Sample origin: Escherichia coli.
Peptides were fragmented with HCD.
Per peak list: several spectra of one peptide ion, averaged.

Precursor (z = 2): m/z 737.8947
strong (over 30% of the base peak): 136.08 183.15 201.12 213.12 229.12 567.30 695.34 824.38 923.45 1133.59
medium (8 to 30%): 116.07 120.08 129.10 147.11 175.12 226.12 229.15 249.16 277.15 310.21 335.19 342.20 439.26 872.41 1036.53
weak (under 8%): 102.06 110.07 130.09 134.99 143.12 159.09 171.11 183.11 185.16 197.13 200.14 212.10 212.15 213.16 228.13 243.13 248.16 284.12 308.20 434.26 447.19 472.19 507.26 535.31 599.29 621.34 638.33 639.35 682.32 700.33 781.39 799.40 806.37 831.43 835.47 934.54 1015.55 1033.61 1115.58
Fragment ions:
m/z 102.06: immonium E
m/z 129.10: y1-H2O
m/z 130.09: y1-NH3
m/z 147.11: y1
m/z 185.16: LV-CO internal
m/z 201.12: a2
m/z 213.16: LV internal
m/z 229.12: b2
m/z 248.16: y2
m/z 310.21: PLV internal
m/z 335.19: y3
m/z 342.20: b3
m/z 434.26: y4
m/z 439.26: b4
m/z 535.31: y5
m/z 567.30: y11++
m/z 599.29: PLVEGC internal
m/z 695.34: y7
m/z 806.37: y8-H2O
m/z 824.38: y8
m/z 923.45: y9
m/z 1036.53: y10
m/z 1115.58: y11-H2O
m/z 1133.59: y11
Interpretation: DLLPLVEGCTVSTK
ID confidence: 99%
Modifications: none; Matched intensity: 56%; Cleavages seen: 11 of 13; Organism: Escherichia coli; Order not shown by the fragments: D1-L2, G8-C9